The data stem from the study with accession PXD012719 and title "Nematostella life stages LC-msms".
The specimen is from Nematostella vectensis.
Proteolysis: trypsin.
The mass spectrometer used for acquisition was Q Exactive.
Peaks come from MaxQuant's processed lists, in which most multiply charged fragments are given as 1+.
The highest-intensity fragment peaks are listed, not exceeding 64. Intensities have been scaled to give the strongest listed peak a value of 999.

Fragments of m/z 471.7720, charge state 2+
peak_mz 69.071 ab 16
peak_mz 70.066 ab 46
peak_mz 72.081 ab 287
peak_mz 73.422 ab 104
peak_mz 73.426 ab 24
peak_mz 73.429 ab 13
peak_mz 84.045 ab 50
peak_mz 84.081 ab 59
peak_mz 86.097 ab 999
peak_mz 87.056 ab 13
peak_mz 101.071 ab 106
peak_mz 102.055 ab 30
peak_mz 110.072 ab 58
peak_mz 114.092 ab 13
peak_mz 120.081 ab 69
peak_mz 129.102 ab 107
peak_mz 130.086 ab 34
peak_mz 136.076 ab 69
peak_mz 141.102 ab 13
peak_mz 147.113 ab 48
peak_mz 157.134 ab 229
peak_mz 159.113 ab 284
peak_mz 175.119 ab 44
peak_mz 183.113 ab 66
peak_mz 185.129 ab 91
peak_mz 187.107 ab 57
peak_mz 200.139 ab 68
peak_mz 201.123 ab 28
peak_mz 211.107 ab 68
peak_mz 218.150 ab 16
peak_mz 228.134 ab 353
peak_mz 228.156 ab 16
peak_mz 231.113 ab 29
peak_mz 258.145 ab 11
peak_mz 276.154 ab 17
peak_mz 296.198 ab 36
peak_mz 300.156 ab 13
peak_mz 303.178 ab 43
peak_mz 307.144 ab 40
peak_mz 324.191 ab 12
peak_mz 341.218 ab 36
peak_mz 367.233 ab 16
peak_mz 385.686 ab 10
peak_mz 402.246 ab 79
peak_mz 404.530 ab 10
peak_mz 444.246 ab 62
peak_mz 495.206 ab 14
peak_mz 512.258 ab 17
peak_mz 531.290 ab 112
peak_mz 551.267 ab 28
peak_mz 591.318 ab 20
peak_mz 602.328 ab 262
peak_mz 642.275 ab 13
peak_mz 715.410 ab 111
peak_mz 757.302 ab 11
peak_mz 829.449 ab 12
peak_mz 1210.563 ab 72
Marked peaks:
  175.119 y1 +R
  303.178 y3 +GA
  402.246 y4 +V
  531.290 y5 +E
  602.328 y6 +A
  715.410 y7 +I
  829.449 y8 +N
  228.134 b2 +LN
  341.218 b3 +I
  211.107 b2-NH3
  324.191 b3-NH3
  200.139 a2
  157.134 internal IA-CO
  185.129 internal IA
  300.156 internal AEV
  72.081 imm(V)
  84.045 imm(E-H2O)
  86.097 imm(L/I)
  87.056 imm(N)
  102.055 imm(E)
Interpretation: LNIAEVGAR
Match probability: 0.99
Molecular formula: C40H71N13O13
Theoretical neutral mass: 941.5294 Da
Share of listed intensity explained: 64%
Species: Nematostella vectensis
Precursor neutral mass: 941.529 Da
Termini: one end was not made by the enzyme
Stretches of unproven order: G7-A8